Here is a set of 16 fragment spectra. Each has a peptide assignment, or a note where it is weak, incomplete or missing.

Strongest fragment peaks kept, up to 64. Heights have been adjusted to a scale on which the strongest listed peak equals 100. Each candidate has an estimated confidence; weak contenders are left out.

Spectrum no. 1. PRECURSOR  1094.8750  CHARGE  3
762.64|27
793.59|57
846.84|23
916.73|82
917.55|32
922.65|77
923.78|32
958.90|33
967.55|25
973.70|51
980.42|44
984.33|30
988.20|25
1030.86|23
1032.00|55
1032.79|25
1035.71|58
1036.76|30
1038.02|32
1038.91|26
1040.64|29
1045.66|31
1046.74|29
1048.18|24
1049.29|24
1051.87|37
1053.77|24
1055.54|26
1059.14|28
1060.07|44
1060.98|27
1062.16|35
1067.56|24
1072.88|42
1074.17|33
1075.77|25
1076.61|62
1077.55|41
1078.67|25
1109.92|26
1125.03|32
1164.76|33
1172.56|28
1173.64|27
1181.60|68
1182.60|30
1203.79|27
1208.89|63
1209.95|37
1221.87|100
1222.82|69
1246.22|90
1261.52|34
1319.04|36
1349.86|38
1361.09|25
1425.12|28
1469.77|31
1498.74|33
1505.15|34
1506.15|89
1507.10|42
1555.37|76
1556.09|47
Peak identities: y6 (793.59) | y7 (922.65) | y8 (1035.71) | y9 (1164.76) | y10 (1221.87) | y11 (1349.86) | y22^2 (1261.52) | y23^2 (1319.04) | b7 (762.64) | b11 (1208.89) | b18^2 (967.55) | b19^2 (1032.00) | b21^2 (1125.03) | b22^2 (1181.60) | b26^2 (1425.12) | b22-H2O^2 (1172.56) | y10-H2O or y21-H2O^2 (1203.79) | y7+i (923.78) | y8+i (1036.76) | b11+i (1209.95) | y10+i (1222.82)
Matches:
1. HVLVVVDPADYPTVLDSLQGELENDEM[Oxidation]IR, 90%
Formula: C143H228N36O50S
Theoretical neutral mass: 3281.6126 Da
Share of listed intensity explained: 38%
Bond coverage: 10 of 28
Source protein: MGS-like domain-containing protein (SELMODRAFT_129214, D8T0D4)
Residues: 151-179
Protein's organism: Selaginella moellendorffii

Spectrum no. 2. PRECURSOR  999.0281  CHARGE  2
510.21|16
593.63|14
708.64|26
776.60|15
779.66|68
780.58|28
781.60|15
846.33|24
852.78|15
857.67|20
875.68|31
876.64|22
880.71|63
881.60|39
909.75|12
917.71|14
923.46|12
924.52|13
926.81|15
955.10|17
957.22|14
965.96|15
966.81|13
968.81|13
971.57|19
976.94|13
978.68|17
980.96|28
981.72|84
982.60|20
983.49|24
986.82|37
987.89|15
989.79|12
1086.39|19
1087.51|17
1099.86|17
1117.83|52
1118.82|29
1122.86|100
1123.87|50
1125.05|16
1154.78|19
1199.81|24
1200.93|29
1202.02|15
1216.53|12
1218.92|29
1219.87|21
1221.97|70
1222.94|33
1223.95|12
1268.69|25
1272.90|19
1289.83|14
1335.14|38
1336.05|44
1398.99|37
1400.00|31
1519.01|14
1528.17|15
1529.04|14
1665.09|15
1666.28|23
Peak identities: y5 (593.63) | y6 (708.64) | y7 (779.66) | y8 (880.71) | y10 (1122.86) | y11 (1221.97) | y12 (1335.14) | b7 (776.60) | b8 (875.68) | b10 (1117.83) | b11 (1218.92) | b12 (1289.83) | b15 (1665.09) | b8-H2O (857.67) | b10-H2O (1099.86) | b11-H2O (1200.93) | y7+i (780.58) | b8+i (876.64) | y8+i (881.60) | b10+i (1118.82) | y10+i (1123.87) | b11-H2O+i (1202.02) | b11+i (1219.87) | y11+i (1222.94)
Matches:
1. GELESFLVEITADIFSVK, 90%
Formula: C92H145N19O30
Theoretical neutral mass: 1996.0405 Da
Share of listed intensity explained: 51%
Bond coverage: 8 of 17

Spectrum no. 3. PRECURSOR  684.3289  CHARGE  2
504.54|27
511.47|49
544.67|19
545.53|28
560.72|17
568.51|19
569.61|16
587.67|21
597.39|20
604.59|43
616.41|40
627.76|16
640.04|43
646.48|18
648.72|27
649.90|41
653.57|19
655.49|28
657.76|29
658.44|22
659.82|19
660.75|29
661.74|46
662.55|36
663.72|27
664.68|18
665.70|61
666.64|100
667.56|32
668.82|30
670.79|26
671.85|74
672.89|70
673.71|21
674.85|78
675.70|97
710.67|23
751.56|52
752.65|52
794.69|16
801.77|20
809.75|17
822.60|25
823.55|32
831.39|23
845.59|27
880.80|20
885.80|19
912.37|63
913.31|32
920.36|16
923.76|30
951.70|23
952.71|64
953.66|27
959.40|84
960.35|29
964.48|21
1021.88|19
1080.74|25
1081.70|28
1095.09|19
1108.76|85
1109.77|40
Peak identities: y7 (823.55) | y8 (952.71) | y10 (1108.76) | b5 (545.53) | precursor-H2O^2 (675.70) | y8+i (953.66) | y10+i (1109.77)
Matches:
1. MQGVESFDVDLK, 90%
Formula: C59H94N14O21S
Theoretical neutral mass: 1366.6439 Da
Share of listed intensity explained: 17%
Bond coverage: 3 of 11
Source protein: HMA domain-containing protein (SELMODRAFT_109953, D8S6P6)
Residues: 25-36
Protein's organism: Selaginella moellendorffii

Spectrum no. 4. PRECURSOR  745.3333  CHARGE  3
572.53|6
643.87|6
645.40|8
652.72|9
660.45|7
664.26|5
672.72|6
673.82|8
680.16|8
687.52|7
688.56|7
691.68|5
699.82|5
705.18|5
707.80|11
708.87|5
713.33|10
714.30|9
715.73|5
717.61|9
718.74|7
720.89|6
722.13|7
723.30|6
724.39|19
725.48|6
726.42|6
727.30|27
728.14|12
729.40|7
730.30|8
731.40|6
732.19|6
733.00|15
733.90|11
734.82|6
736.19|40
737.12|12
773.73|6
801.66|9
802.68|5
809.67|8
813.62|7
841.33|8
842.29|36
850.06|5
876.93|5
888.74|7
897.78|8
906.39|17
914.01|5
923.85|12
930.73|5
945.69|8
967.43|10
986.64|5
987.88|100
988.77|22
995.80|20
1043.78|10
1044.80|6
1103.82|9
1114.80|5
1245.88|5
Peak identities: y12^2 (713.33) | y14^2 (842.29) | y16^2 (987.88) | y17^3 (707.80) | b12^2 (736.19) | b15^2 (914.01) | b7-NH3 or y15^2 (906.39)
Matches:
1. LM[Oxidation]YQWANSDDDDSRLNFK, 90%
Formula: C96H140N26O34S
Theoretical neutral mass: 2232.9746 Da
Share of listed intensity explained: 32%
Bond coverage: 6 of 17

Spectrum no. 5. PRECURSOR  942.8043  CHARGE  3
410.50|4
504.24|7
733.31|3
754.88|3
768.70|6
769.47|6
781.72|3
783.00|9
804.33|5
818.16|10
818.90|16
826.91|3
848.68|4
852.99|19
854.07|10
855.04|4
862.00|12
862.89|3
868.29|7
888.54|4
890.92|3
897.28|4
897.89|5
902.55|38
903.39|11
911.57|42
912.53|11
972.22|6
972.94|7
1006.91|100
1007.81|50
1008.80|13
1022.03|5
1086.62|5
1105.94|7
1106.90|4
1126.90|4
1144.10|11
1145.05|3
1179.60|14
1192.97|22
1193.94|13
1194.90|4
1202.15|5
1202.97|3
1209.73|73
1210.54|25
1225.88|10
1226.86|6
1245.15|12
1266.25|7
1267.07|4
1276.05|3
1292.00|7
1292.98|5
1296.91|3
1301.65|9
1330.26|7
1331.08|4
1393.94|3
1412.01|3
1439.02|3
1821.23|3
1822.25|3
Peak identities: y7 (781.72) | y9 (1006.91) | y9^2 (504.24) | y10 (1105.94) | y11 (1192.97) | y12 (1292.00) | y13 (1439.02) | b4 (410.50) | b16^2 (818.16) | b18 (1821.23) | y9+i (1007.81) | y10+i (1106.90) | y11+i (1193.94) | y12+i (1292.98) | b18+i (1822.25)
Matches:
1. APQIPGVEHVGGDMFVSVPQGDAIFMK, 90%
Formula: C127H196N32O37S2
Theoretical neutral mass: 2825.3881 Da
Share of listed intensity explained: 34%
Bond coverage: 7 of 26

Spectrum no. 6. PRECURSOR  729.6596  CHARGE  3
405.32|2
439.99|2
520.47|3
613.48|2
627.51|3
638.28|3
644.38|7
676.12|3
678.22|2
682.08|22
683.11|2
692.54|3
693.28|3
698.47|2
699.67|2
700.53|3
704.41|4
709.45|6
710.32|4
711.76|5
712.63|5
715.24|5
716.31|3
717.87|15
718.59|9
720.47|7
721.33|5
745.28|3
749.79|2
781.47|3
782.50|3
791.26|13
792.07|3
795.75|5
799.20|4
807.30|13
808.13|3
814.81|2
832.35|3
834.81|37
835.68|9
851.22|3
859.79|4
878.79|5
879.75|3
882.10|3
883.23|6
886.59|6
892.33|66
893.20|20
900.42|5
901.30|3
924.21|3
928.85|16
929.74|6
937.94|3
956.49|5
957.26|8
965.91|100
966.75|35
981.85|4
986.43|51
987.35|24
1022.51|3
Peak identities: y14^2 (791.26) | y15^2 (834.81) | y16^2 (892.33) | y17^2 (965.91) | y18^3 (682.08) | b4 (405.32)
Matches:
1. GSIFDSEPTFSSYGVEHGDR, 90%
Formula: C95H135N25O35
Theoretical neutral mass: 2185.9552 Da
Share of listed intensity explained: 39%
Bond coverage: 5 of 19

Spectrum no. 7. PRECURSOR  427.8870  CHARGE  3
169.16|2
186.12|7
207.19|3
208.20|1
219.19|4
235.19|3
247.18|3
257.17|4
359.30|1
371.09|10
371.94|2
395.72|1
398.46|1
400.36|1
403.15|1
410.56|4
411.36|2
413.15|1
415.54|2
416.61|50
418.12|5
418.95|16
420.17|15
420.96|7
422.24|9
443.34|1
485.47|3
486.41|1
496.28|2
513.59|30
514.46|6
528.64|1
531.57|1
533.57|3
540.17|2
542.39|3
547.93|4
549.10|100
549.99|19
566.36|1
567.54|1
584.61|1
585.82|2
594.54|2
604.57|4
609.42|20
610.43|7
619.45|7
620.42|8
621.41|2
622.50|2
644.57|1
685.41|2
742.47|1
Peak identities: y7^2 (371.09) | y9^2 (513.59) | y10^2 (549.10) | b2 (186.12) | b3 (257.17) | b5 (542.39) | y6-NH3 (609.42) | b2-NH3 (169.16) | b8-H2O^2 (416.61) | precursor-H2O^3 (422.24) | y6-NH3+i (610.43)
Matches:
1. GQAWVNGHSLGR, 90%
Formula: C55H84N20O16
Theoretical neutral mass: 1280.6374 Da
Share of listed intensity explained: 61%
Bond coverage: 3 of 11

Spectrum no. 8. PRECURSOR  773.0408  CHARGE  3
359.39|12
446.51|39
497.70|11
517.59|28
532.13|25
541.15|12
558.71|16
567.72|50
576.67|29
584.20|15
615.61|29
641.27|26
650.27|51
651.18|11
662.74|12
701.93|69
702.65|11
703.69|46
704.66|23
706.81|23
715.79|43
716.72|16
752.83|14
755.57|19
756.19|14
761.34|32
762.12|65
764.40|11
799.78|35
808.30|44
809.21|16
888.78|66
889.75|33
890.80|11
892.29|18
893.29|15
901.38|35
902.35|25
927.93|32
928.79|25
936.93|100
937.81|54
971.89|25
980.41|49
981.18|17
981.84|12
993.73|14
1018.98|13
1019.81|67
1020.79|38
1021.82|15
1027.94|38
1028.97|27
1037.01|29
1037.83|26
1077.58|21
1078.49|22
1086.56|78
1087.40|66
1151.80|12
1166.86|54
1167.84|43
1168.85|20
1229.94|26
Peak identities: y3 (359.39) | y4 (446.51) | y5 (517.59) | y6 (703.69) | y8 (888.78) | y9 (1019.81) | y10 (1166.86) | y10^2 (584.20) | b10 (993.73) | b10^2 (497.70) | b11^2 (541.15) | b12 (1151.80) | b12^2 (576.67) | b13^2 (650.27) | b14^2 (715.79) | b16^2 (808.30) | b17^2 (901.38) | b19^2 (980.41) | b11-H2O^2 (532.13) | b17-H2O^2 (892.29) | y6+i (704.66) | y8+i (889.75) | y9+i (1020.79) | y10+i (1167.84)
Matches:
1. QHQVADGEGASAFMNAWASIVK, 90%
Formula: C101H153N29O32S
Theoretical neutral mass: 2316.0957 Da
Share of listed intensity explained: 41%
Bond coverage: 9 of 21
Source protein: BAHD family acyltransferase, clade IV (BAHDd3, D8T6W7)
Residues: 146-167
Protein's organism: Selaginella moellendorffii

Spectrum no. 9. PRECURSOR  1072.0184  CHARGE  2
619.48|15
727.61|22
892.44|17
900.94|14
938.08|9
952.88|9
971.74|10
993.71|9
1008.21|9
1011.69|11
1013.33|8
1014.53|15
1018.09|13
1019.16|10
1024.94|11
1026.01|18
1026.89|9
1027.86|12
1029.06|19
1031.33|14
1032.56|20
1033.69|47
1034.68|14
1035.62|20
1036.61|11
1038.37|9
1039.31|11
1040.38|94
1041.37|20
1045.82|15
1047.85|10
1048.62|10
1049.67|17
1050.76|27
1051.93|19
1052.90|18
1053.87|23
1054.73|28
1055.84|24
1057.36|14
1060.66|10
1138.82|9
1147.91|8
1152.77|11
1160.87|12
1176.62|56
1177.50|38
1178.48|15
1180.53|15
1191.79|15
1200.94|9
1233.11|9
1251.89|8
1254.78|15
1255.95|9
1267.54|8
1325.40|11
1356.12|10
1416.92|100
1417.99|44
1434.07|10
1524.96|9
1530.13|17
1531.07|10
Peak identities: y5 (619.48) | y9 (1033.69) | y11 (1191.79) | y13 (1416.92) | b7 (727.61) | b15 (1524.96) | y9+i (1034.68) | y13+i (1417.99)
Matches:
1. APGQLM[Oxidation]LPQGTPMADYSPPR, 90%
Formula: C93H147N25O29S2
Theoretical neutral mass: 2142.0238 Da
Share of listed intensity explained: 23%
Bond coverage: 4 of 19
Source protein: NADH:flavin oxidoreductase/NADH oxidase N-terminal domain-containing protein (SELMODRAFT_103671, D8RXF9)
Residues: 148-167
Protein's organism: Selaginella moellendorffii

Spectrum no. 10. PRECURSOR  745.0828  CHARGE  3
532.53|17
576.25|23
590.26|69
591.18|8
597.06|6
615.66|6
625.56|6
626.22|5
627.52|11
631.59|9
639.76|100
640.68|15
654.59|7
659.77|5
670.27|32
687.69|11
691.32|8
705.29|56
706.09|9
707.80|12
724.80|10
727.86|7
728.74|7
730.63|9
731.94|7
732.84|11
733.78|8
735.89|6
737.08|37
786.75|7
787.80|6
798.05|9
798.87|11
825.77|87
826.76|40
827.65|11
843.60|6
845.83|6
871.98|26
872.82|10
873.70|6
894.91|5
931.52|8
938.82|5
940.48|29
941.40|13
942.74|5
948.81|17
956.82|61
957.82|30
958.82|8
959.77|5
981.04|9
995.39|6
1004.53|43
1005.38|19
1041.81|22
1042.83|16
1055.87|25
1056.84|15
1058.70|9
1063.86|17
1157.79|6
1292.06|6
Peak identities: y5 (615.66) | y6 (728.74) | y7 (825.77) | y8 (956.82) | y9 (1055.87) | y10^2 (597.06) | y13^2 (724.80) | y14^2 (798.05) | y14^3 (532.53) | y16^2 (940.48) | y18^2 (1004.53) | y19^3 (707.80) | b7 (786.75) | b8 (873.70) | b10 (1041.81) | b11^2 (590.26) | b12^2 (639.76) | b13^2 (705.29) | y8-H2O (938.82) | y18-H2O^2 (995.39) | a9 (942.74) | y7+i (826.76) | y8+i (957.82) | b10+i (1042.83) | y9+i (1056.84)
Matches:
1. IIGAHFFSPAHVMPLLEVVR, 99%
Formula: C106H165N27O24S
Theoretical neutral mass: 2232.2242 Da
Share of listed intensity explained: 61%
Bond coverage: 12 of 19

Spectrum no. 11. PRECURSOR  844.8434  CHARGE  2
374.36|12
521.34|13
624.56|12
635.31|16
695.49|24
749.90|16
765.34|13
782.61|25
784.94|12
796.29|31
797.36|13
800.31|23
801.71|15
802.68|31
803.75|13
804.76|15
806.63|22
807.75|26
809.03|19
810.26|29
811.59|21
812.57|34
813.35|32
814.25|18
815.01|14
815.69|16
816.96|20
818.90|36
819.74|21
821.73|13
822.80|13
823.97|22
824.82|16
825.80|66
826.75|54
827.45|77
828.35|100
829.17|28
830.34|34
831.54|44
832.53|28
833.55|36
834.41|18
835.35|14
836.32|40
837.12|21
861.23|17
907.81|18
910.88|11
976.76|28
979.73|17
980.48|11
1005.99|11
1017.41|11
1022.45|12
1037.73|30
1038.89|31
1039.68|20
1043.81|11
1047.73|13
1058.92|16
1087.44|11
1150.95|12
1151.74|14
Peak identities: y9 (1037.73)
Matches:
1. EM[Oxidation]DFIENM[Oxidation]AEDNAK, 60%

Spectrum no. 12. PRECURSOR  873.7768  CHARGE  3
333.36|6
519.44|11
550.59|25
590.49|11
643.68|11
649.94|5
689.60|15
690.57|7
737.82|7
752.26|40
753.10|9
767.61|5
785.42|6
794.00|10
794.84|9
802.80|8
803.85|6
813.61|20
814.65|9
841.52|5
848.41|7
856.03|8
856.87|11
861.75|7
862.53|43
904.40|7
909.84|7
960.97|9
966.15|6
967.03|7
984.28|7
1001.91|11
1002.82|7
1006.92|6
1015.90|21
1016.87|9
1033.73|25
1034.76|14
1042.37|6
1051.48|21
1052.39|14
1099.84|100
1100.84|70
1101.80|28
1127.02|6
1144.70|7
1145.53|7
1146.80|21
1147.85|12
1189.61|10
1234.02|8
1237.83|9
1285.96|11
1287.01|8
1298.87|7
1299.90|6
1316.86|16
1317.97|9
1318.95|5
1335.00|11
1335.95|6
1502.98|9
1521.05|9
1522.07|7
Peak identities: y2 (333.36) | y3 (519.44) | y4 (590.49) | y5 (689.60) | y6 (802.80) | y9 (1099.84) | y9^2 (550.59) | y10 (1285.96) | y10^2 (643.68) | y12^2 (737.82) | y13^2 (794.00) | y15^2 (904.40) | y16^2 (960.97) | b7 (813.61) | b9 (1033.73) | b10 (1146.80) | b12 (1335.00) | b13 (1521.05) | b16^2 (909.84) | b17^2 (966.15) | b18^2 (1015.90) | b19^2 (1051.48) | b12-H2O (1316.86) | b13-H2O (1502.98) | b13-H2O^2 (752.26) | b18-H2O^2 (1006.92) | b19-H2O^2 (1042.37) | y5+i (690.57) | b7+i (814.65) | b9+i (1034.76) | y9+i (1100.84) | b10+i (1147.85) | y10+i (1287.01) | b12-H2O+i (1317.97) | b12+i (1335.95) | b13+i (1522.07)
Matches:
1. ALEQEEIGYLSTWPEALVAWWK, 99%
Formula: C125H179N27O35
Theoretical neutral mass: 2618.3057 Da
Share of listed intensity explained: 69%
Bond coverage: 11 of 21

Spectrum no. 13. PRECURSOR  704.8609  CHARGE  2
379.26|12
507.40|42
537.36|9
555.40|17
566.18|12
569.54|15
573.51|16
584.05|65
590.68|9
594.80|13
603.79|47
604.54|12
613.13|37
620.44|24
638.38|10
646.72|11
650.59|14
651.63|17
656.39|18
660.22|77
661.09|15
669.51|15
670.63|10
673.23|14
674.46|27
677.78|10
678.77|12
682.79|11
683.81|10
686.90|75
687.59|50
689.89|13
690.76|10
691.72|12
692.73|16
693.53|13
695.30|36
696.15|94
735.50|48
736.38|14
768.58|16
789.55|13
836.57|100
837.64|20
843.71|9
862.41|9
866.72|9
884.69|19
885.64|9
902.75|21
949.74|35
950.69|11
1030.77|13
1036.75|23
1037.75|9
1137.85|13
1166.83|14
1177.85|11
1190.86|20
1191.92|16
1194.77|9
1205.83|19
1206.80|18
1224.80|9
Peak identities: y3 (379.26) | y4 (507.40) | y5 (620.44) | y6 (735.50) | y7 (836.57) | y8 (949.74) | y9 (1036.75) | y10 (1137.85) | y10^2 (569.54) | y11 (1224.80) | y11^2 (613.13) | y12^2 (669.51) | b6 (573.51) | b7 (674.46) | b8 (789.55) | b9 (902.75) | b10 (1030.77) | b11 (1177.85) | b6-H2O (555.40) | b9-H2O (884.69) | precursor-H2O^2 (696.15) | y6+i (736.38) | y7+i (837.64) | b9-H2O+i (885.64) | y8+i (950.69) | y9+i (1037.75)
Matches:
1. ALSTSLTDIQM[Oxidation]GR, 99%
Formula: C57H101N17O22S
Theoretical neutral mass: 1407.7028 Da
Share of listed intensity explained: 47%
Bond coverage: 11 of 12

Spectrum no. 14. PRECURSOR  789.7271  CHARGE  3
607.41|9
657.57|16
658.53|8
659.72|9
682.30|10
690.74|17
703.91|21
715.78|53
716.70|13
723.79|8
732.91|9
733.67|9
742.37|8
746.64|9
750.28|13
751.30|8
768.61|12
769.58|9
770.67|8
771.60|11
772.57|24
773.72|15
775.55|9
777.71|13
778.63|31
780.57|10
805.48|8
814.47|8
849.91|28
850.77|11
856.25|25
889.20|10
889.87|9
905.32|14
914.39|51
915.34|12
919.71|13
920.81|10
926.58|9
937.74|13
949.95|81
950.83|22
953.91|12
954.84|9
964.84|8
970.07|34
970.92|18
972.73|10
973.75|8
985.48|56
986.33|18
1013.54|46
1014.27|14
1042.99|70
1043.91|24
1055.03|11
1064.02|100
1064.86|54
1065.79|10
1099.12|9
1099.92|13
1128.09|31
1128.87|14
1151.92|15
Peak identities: y7 (772.57) | y16^2 (914.39) | y17^2 (949.95) | y19^2 (1042.99) | y20^2 (1099.12) | b16^2 (856.25) | y7+i (773.72)
Matches:
1. IGLDAAEAQHLM[Oxidation]ESLDWPGAVK, 60%
2. LGLDAAEAQHLM[Oxidation]ESLDWPGAVK, 30%
These differ only by I and L, which have the same mass.

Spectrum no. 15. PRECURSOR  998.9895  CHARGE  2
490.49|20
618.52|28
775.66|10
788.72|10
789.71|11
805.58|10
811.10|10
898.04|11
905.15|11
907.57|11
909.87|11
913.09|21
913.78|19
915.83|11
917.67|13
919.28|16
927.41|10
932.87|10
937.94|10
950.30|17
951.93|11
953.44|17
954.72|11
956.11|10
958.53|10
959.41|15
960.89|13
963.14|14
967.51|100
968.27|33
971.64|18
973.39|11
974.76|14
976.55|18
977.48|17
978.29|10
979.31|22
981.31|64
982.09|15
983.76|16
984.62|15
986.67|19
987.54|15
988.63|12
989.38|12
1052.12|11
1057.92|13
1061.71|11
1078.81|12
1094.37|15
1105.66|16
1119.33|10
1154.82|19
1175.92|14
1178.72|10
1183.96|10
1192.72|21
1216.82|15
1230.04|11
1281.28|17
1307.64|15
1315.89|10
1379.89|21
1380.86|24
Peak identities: y4 (490.49) | y5 (618.52) | y7 (788.72) | y8 (917.67) | y10 (1192.72) | y11 (1307.64) | y13^2 (775.66) | y15^2 (913.09) | b7 (805.58) | b12 (1379.89)
Matches:
1. GDFQELDQM[Oxidation]EAVKPFVK, 90%
Formula: C89H137N21O29S
Theoretical neutral mass: 1995.9612 Da
Share of listed intensity explained: 16%
Bond coverage: 8 of 16

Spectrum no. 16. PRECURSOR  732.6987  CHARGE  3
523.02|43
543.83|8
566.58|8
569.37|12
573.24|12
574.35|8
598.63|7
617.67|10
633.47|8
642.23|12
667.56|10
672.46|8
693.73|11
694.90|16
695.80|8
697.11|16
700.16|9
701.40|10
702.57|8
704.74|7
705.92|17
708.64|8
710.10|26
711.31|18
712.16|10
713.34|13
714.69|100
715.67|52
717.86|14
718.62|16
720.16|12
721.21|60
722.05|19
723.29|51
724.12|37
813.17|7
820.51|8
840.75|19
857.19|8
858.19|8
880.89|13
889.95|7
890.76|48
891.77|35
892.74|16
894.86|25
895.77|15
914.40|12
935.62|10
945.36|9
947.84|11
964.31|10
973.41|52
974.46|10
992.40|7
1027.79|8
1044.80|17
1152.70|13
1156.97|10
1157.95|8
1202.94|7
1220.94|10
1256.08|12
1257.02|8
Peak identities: y6 (598.63) | y7 (713.34) | y10 (1044.80) | y10^2 (523.02) | y11^2 (566.58) | y17^2 (880.89) | y19^2 (973.41) | y20^3 (694.90) | b11 (1152.70)
Matches:
1. NHGQSGELELSPPHDIPAAAR, 90%
Formula: C93H146N30O32
Theoretical neutral mass: 2195.0719 Da
Share of listed intensity explained: 16%
Bond coverage: 7 of 20

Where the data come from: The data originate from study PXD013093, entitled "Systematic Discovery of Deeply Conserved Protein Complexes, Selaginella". Species sampled: Selaginella moellendorffii. Enzyme used for proteolysis: trypsin. These spectra were measured on Orbitrap Fusion Lumos. Fragment m/z values are accurate only to about 0.5.